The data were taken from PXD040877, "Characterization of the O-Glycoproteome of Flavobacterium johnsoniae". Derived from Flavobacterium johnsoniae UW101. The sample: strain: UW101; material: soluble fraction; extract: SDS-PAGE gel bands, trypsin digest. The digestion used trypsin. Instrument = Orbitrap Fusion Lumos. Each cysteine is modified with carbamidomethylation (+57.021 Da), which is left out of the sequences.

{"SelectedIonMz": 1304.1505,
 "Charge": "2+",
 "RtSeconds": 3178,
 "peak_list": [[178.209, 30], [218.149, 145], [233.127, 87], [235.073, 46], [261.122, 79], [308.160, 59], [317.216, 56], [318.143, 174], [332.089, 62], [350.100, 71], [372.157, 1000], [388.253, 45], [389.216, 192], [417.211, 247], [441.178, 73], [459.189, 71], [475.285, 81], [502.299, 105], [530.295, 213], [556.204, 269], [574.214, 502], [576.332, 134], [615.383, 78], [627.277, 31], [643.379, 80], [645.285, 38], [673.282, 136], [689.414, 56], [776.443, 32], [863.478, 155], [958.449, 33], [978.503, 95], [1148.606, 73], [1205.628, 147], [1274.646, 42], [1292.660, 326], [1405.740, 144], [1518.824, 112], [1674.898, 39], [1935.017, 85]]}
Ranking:
1. [-17.0265]-QLM[+15.9949]SDVPYGVLLSGGLDSSITSAVAK, 99%
Modified residues: cyclisation to pyroglutamate on the N-terminus and oxidation on M3
Molecular formula: C114H187N27O40S
Mass error: -10.9 ppm
Intensity explained: 91%
Backbone bonds with an ion: 18 of 25
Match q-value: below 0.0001
Protein match: asparagine synthase (glutamine-hydrolyzing) (Fjoh_2251, A5FHN9)
Taxon: Flavobacterium johnsoniae
Fragment assignments: 372.157 = b3, 574.214 = b5, 1292.660 = y14, 556.204 = b5-H2O, 417.211 = int VPYG, 530.295 = int PYGVL, 318.143 = int PYG, 863.478 = y9, 1205.628 = y13, 218.149 = y2, 1405.740 = y15, 673.282 = b6, 576.332 = y6, 1518.824 = y16, 978.503 = y10, 233.127 = int PY-CO, 1935.017 = y20, 475.285 = y5, 643.379 = int PYGVLL, 261.122 = int PY, 1148.606 = y12, 441.178 = b4-H2O, 350.100 = int M[+15.9949]SD, 459.189 = b4, 332.089 = int M[+15.9949]SD-H2O, 308.160 = b3-CH4SO, 317.216 = y3, 689.414 = y7, 235.073 = int M[+15.9949]S, 388.253 = y4, 1274.646 = y14-H2O, 645.285 = a6, 776.443 = y8